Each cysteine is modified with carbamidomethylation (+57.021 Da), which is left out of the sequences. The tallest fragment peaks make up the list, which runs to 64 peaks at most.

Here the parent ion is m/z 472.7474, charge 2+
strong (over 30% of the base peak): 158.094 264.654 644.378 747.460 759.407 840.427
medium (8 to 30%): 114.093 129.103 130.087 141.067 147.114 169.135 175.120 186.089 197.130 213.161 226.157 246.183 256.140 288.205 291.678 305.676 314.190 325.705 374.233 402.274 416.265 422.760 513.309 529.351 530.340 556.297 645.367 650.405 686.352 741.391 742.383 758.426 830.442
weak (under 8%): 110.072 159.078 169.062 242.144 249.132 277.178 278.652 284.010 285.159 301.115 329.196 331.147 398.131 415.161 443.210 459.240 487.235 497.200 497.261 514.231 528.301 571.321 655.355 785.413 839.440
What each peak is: 175.120: y1, 288.205: y2, 416.265: y3, 529.351: y4, 644.378: y5, 759.407: y6, 830.442: y7, 186.089: b2, 301.115: b3, 741.391: y6-H2O, 742.383: y6-NH3, 169.062: b2-NH3, 398.131: b4-H2O, 158.094: a2
Candidate: NAN[Deamidated]DLQLR
Assignment confidence: 0.98
Calculated mass: 943.4723 Da
Precursor error: +8.4 ppm
Intensity explained: 34%
Bond coverage: 7 of 7
Taxon: Homo sapiens
Measured neutral mass: 943.480 Da

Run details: This one is from Homo sapiens. Fragmentation used: HCD.